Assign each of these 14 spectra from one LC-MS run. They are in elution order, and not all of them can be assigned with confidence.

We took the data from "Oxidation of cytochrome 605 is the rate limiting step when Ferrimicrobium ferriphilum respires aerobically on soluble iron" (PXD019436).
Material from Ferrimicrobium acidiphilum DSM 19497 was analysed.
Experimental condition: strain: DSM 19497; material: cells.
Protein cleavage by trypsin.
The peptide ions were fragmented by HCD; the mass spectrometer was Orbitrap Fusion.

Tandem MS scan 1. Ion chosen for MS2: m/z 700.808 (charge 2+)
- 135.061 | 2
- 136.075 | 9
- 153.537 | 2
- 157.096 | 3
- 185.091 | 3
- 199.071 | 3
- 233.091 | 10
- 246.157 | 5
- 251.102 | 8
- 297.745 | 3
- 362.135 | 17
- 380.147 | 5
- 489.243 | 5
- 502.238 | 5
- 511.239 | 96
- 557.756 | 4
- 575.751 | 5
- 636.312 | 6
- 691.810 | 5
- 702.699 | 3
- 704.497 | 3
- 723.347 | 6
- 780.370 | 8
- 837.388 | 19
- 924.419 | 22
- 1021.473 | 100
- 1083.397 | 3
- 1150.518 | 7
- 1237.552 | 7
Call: YSEPSGGSFNEAR
Confidence: confident, 99%
Next best: none close
PTMs: none | Molecular formula: C59H85N17O23 | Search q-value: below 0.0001 | Species: Ferrimicrobium acidiphilum
Interpreted peaks: y(10) = 1021.473, y(10)++ = 511.239, y(9) = 924.419, y(8) = 837.388, b(3)-H2O = 362.135, b(2)-H2O = 233.091, immonium Y = 136.075, y(7) = 780.370, b(2) = 251.102, y(11) = 1150.518, y(12) = 1237.552, y(5) = 636.312, y(6) = 723.347, y(10)-H2O++ = 502.238, b(3) = 380.147, y(2) = 246.157, y(4) = 489.243, precursor-H2O++ = 691.810, int. PS-CO = 157.096, int. PS = 185.091

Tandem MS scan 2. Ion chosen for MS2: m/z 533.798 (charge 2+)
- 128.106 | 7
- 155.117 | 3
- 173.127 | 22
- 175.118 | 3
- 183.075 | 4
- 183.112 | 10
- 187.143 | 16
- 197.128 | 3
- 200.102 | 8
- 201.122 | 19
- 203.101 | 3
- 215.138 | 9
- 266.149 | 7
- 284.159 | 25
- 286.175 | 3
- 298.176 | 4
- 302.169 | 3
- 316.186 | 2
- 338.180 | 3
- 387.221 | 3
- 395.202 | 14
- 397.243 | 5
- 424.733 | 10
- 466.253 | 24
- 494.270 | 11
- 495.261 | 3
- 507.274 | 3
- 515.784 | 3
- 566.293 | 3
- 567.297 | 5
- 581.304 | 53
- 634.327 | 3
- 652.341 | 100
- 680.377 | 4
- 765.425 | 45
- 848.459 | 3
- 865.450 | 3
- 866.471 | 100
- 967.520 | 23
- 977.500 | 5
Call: VTTLASVGYR
Confidence: confident, 99%
Next best: none close
PTMs: none | Molecular formula: C47H79N13O15 | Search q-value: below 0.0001 | Species: Ferrimicrobium acidiphilum
Interpreted peaks: y(8) = 866.471, y(6) = 652.341, y(5) = 581.304, y(7) = 765.425, b(3)-H2O = 284.159, y(9) = 967.520, a(2) = 173.127, b(2) = 201.122, int. TL-CO = 187.143, y(3) = 395.202, y(4) = 494.270, y(8)-H2O++ = 424.733, b(2)-H2O = 183.112, int. TL = 215.138, b(4)-H2O = 397.243, int. TTL-H2O = 298.176, int. TL-H2O = 197.128, b(3) = 302.169, y(1) = 175.118, int. TLA = 286.175, int. TTLA = 387.221, int. TT = 203.101, y(2) = 338.180, y(8)-H2O = 848.459, y(6)-H2O = 634.327, int. TTL = 316.186

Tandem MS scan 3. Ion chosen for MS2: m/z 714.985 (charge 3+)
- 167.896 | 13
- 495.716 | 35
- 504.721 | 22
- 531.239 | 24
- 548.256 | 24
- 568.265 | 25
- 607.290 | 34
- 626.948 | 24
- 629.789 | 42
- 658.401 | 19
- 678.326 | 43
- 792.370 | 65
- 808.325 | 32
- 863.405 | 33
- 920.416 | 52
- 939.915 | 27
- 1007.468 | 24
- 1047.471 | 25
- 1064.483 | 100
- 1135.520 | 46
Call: MAGGVMTC[Carbamidomethyl]VTAGSGANAC[Carbamidomethyl]GSGVK
Confidence: probable, 90%
Next best: none close
PTMs: carbamidomethylation on C8 and carbamidomethylation on C18 | Molecular formula: C83H143N27O31S4 | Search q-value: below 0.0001 | Species: Ferrimicrobium acidiphilum
Interpreted peaks: y(12) = 1064.483, y(8) = 792.370, y(10) = 920.416, y(13) = 1135.520, y(7) = 678.326, y(11)-NH3++ = 495.716, y(6) = 607.290, y(9) = 863.405, b(8) = 808.325, y(13)++ = 568.265, y(11) = 1007.468

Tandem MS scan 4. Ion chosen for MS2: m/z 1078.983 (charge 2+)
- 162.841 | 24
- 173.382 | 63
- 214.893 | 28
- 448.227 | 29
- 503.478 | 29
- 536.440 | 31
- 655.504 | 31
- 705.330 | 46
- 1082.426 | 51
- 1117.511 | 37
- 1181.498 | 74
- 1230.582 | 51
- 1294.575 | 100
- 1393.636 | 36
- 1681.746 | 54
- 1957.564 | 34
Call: AGSM[Oxidation]LGSGSVIVM[Oxidation]DDSSC[Carbamidomethyl]PVR
Confidence: probable, 90%
Next best: none close
PTMs: oxidation on M4, oxidation on M13 and carbamidomethylation on C18 | Molecular formula: C85H145N25O34S3 | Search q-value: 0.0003 | Species: Ferrimicrobium acidiphilum
Interpreted peaks: y(11) = 1294.575, y(10) = 1181.498, y(16) = 1681.746, y(11)-CH4SO = 1230.582, y(9) = 1082.426, y(6) = 705.330, y(12) = 1393.636

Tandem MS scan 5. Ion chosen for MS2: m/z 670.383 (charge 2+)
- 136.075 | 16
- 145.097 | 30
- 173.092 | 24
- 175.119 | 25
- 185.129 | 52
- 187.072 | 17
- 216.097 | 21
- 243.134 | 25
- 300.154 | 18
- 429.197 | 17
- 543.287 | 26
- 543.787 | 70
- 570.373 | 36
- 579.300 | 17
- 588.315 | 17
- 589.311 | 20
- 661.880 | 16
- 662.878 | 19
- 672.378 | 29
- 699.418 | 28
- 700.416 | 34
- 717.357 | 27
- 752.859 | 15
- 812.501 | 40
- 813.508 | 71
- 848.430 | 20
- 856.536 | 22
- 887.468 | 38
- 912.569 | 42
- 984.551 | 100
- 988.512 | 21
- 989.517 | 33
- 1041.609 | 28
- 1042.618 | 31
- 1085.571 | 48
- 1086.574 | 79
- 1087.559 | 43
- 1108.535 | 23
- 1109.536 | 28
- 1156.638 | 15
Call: EGLEVIEPLGKR
Confidence: confident, 99%
Next best: none close
PTMs: none | Molecular formula: C59H102N16O19 | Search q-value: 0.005 | Species: Ferrimicrobium acidiphilum
Interpreted peaks: y(7) = 812.501, y(5) = 570.373, y(6) = 699.418, y(1) = 175.119, b(3) = 300.154, b(4) = 429.197, b(2) = 187.072, precursor-NH3++ = 661.880

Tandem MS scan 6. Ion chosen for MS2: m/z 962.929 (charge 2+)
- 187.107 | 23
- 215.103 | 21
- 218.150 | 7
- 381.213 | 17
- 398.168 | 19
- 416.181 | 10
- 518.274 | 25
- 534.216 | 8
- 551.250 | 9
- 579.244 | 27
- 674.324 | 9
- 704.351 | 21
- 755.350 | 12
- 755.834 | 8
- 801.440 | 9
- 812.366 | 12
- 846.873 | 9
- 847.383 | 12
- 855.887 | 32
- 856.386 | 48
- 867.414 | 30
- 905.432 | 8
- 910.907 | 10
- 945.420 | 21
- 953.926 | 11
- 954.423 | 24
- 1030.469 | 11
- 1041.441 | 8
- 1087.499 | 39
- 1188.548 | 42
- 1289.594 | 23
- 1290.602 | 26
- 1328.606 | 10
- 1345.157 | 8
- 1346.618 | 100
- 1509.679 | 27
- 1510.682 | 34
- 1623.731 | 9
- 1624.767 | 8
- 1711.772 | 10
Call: DVSNYGTTGYYWHYAK
Confidence: confident, 99%
Next best: none close
PTMs: none | Molecular formula: C90H117N21O27 | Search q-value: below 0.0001 | Species: Ferrimicrobium acidiphilum
Interpreted peaks: y(11) = 1346.618, y(14)++ isotope = 856.386, y(9) = 1188.548, y(8) = 1087.499, y(12) isotope = 1510.682, y(14)++ = 855.887, y(6) = 867.414, y(12) = 1509.679, b(5) = 579.244, y(10) isotope = 1290.602, y(4) = 518.274, precursor-NH3++ = 954.423, a(2) = 187.107, y(10) = 1289.594, b(2) = 215.103, y(5) = 704.351, b(4)-H2O = 398.168, y(3) = 381.213, y(14)-H2O++ isotope = 847.383, y(12)++ = 755.350, y(13)++ = 812.366, precursor-H2O++ = 953.926, y(7) = 1030.469, y(11)-H2O = 1328.606, b(4) = 416.181, y(13) = 1623.731, y(14)-H2O++ = 846.873, a(5) = 551.250, y(2) = 218.150

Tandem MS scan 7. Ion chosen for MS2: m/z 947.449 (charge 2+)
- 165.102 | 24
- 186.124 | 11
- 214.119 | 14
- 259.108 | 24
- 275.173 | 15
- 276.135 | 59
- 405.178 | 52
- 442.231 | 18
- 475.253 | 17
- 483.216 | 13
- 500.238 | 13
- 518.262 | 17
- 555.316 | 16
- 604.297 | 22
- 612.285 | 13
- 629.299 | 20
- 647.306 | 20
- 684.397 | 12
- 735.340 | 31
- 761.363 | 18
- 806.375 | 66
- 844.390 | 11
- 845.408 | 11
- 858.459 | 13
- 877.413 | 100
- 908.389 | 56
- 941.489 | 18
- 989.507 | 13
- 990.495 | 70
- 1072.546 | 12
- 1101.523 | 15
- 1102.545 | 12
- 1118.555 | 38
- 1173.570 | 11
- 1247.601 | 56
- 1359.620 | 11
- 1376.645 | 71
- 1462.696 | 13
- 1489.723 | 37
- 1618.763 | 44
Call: FQELEEQLAAMEAEGAK
Confidence: confident, 99%
Next best: none close
PTMs: none | Molecular formula: C81H128N20O30S | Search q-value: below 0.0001 | Species: Ferrimicrobium acidiphilum
Interpreted peaks: y(9) = 877.413, y(13) = 1376.645, y(10) = 990.495, y(8) = 806.375, b(2) = 276.135, y(12) = 1247.601, b(3) = 405.178, y(15) = 1618.763, y(11) = 1118.555, y(14) = 1489.723, y(7) = 735.340, b(2)-NH3 = 259.108, y(6) = 604.297, b(5)-H2O = 629.299, b(5) = 647.306, int. EQLA = 442.231, y(5) = 475.253, b(4) = 518.262, y(3) = 275.173, y(11)-NH3 = 1101.523, int. QELE = 500.238, y(13)-NH3 = 1359.620

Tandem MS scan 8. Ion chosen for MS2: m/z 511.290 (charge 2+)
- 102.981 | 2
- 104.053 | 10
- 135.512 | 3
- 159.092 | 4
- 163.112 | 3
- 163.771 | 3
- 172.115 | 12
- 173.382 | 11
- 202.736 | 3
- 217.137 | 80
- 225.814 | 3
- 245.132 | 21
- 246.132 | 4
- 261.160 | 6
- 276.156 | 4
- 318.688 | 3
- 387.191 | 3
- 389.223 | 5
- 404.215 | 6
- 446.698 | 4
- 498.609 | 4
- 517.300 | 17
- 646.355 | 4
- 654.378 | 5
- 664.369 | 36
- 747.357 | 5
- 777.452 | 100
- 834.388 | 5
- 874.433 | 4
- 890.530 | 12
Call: MILFLQEK
Confidence: confident, 99%
Next best: none close
PTMs: none | Molecular formula: C48H80N10O12S | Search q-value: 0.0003 | Species: Ferrimicrobium acidiphilum
Interpreted peaks: y(6) = 777.452, a(2) = 217.137, y(5) = 664.369, b(2) = 245.132, y(4) = 517.300, y(7) = 890.530, immonium M = 104.053, y(3) = 404.215, int. LF = 261.160, y(2) = 276.156, y(5)-H2O = 646.355, y(3)-NH3 = 387.191

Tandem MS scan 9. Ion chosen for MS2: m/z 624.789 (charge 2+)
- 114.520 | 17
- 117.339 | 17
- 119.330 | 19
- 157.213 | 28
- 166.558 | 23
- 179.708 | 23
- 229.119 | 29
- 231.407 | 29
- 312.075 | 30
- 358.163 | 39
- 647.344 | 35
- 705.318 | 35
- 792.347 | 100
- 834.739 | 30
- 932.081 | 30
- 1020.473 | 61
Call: VEEVSEESANR
Confidence: probable, 90%
Next best: none close
PTMs: none | Molecular formula: C49H81N15O23 | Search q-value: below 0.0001 | Species: Ferrimicrobium acidiphilum
Interpreted peaks: y(7) = 792.347, y(9) = 1020.473, b(3) = 358.163, y(6) = 705.318, b(2) = 229.119

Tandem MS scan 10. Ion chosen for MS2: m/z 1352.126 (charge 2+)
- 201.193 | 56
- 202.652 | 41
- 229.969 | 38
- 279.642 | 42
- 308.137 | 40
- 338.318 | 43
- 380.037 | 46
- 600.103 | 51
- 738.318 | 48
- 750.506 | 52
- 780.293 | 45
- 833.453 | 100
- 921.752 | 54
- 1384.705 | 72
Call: AAQWWMSC[Carbamidomethyl]IANPTTHDPEVVFSR
Confidence: possible, 60%
Next best: none close
Interpreted peaks: y(7) = 833.453, y(12) = 1384.705

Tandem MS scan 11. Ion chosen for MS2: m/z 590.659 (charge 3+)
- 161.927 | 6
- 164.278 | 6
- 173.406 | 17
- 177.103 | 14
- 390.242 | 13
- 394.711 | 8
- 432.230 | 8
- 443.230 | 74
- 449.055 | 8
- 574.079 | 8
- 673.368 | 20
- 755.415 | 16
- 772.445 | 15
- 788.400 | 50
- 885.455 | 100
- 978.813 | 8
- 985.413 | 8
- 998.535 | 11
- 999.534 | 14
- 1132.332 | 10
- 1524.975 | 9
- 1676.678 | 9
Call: GFNLQLVLPPYFYAK
Confidence: probable, 90%
Next best: none close
PTMs: none | Molecular formula: C89H128N18O20 | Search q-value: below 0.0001 | Species: Ferrimicrobium acidiphilum
Interpreted peaks: y(7) = 885.455, y(7)++ = 443.230, y(6) = 788.400, b(6) = 673.368, b(7)-NH3 = 755.415, b(7) = 772.445, a(2) = 177.103, y(8) isotope = 999.534, y(8) = 998.535, b(4) = 432.230

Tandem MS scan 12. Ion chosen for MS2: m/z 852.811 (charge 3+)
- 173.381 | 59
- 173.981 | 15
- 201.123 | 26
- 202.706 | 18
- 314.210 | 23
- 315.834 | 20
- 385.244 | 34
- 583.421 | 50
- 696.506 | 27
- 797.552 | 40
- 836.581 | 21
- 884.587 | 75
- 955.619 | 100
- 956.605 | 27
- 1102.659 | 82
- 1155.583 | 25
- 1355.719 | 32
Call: SLLALSVQALDDEVM[Oxidation]ASTLPILLK
Confidence: probable, 90%
Next best: none close
PTMs: oxidation on M15 | Molecular formula: C114H198N26O37S | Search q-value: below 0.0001 | Species: Ferrimicrobium acidiphilum
Interpreted peaks: y(9) = 955.619, y(10) = 1102.659, y(8) = 884.587, y(5) = 583.421, y(7) = 797.552, b(4) = 385.244, b(13) = 1355.719, y(6) = 696.506, b(2) = 201.123, b(3) = 314.210

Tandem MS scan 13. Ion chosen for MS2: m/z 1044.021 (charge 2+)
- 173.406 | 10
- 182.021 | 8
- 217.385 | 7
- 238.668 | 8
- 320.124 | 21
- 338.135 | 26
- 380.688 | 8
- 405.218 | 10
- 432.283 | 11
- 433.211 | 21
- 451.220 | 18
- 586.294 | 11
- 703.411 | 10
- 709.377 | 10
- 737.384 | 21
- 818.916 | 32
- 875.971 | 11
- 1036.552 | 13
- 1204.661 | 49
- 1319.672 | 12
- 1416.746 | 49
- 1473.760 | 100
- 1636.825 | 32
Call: SYSLYGPDPAFQSEITALK
Confidence: probable, 90%
Next best: none close
PTMs: none | Molecular formula: C96H143N21O31 | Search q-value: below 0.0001 | Species: Ferrimicrobium acidiphilum
Interpreted peaks: y(14) = 1473.760, y(13) = 1416.746, y(11) = 1204.661, y(15)++ = 818.916, y(15) = 1636.825, b(3) = 338.135, b(3)-H2O = 320.124, b(4)-H2O = 433.211, y(14)++ = 737.384, b(4) = 451.220, y(4) = 432.283

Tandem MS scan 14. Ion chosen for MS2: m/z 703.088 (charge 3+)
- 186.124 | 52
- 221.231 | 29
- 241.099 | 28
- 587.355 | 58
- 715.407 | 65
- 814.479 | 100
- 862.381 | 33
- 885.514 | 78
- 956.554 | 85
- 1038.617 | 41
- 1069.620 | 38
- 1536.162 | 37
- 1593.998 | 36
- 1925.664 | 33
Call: NVATIIAIELLAAVQGIELR
Confidence: probable, 90%
Next best: none close
PTMs: none | Molecular formula: C95H167N25O28 | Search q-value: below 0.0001 | Species: Ferrimicrobium acidiphilum
Interpreted peaks: y(7) = 814.479, y(9) = 956.554, y(8) = 885.514, y(6) = 715.407, y(5) = 587.355, a(2) = 186.124, b(10) = 1038.617, y(10) = 1069.620